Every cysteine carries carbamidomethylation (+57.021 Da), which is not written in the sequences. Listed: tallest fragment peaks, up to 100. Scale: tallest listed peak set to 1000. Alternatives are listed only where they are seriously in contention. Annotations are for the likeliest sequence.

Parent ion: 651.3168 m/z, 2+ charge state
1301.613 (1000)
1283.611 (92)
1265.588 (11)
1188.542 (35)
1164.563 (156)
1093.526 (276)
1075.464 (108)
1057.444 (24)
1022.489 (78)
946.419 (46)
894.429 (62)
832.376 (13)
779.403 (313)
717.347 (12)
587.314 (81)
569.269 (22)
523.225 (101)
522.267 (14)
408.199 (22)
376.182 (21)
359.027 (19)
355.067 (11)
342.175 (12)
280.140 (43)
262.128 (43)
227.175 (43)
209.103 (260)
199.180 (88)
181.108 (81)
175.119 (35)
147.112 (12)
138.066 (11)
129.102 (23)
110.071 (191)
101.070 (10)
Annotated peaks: 175.119 is y1, 569.269 is y5, 779.403 is y7, 894.429 is y8, 1022.489 is y9, 1093.526 is y10, 1164.563 is y11, 209.103 is b2, 280.140 is b3, 408.199 is b4, 523.225 is b5, 262.128 is b3-H2O, 181.108 is a2, 101.070 is imm(Q), 110.071 is imm(H)
Possible peptides:
  HAAQDPISYSGR 0.99
Mods: none | Error: +2.3 ppm | Matched intensity: 50% | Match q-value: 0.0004 | Neutral mass: 1300.619 Da

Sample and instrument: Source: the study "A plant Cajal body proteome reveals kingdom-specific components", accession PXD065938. The sample material stems from Nicotiana benthamiana. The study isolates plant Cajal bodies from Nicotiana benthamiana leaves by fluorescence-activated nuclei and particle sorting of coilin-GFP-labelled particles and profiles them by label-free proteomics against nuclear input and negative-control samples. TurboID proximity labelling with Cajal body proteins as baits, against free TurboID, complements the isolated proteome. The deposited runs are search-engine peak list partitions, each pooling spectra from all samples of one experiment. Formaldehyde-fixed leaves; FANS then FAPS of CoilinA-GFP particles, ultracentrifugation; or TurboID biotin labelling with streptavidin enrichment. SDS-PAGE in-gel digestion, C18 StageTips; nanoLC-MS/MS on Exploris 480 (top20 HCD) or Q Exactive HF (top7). Conditions of this sample: material: leaf nuclear fractions and isolated Cajal bodies; extract: fluorescence-activated sorted nuclei and particles, crosslink reversed; method: label-free, Orbitrap Exploris 480, top20 HCD; pooled peak list. The proteins were cleaved with trypsin. Fragments with a clear isotope pattern were recalculated as singly charged ions.